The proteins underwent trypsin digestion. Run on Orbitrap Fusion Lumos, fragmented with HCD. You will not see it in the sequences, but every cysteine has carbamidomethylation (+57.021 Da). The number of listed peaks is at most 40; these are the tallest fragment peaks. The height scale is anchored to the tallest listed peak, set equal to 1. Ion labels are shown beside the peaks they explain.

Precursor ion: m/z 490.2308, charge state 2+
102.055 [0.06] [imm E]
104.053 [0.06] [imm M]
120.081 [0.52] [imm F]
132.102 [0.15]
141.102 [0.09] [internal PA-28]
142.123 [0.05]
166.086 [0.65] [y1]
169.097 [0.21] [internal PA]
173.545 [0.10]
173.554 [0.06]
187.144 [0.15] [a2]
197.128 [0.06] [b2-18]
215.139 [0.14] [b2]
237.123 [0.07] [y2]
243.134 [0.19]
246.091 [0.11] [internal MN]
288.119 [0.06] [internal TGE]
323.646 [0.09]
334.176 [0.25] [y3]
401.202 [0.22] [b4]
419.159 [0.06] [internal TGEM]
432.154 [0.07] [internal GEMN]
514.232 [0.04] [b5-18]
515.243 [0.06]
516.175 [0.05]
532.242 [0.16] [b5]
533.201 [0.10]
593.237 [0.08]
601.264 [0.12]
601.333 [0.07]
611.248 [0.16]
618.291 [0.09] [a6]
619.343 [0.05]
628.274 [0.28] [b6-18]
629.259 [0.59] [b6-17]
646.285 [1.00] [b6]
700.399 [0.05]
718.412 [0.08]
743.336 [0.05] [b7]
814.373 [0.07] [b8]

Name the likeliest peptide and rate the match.
1. LTGEMNPAF - 99%

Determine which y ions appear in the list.
y1, y2 and y3.